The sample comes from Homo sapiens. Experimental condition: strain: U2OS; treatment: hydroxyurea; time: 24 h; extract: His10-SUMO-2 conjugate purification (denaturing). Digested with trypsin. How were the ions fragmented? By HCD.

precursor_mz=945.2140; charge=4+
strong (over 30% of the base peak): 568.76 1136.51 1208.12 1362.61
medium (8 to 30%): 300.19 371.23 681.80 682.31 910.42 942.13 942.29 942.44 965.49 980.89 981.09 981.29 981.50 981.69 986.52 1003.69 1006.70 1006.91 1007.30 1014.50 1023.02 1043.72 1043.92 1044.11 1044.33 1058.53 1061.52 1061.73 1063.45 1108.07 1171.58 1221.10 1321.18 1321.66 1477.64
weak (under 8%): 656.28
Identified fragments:
910.42 → y7+
1136.51 → y9+
568.76 → y9++
1362.61 → y11+
681.80 → y11++
1477.64 → y12+
300.19 → b3+
371.23 → b4+
1208.12 → b23++
1321.18 → b25++
682.31 → y11++ iso1
Assignment: TVVAPSAVAGKRPPEPTTPWQEDPEPEDENLYEK via the M+1 peak, tentative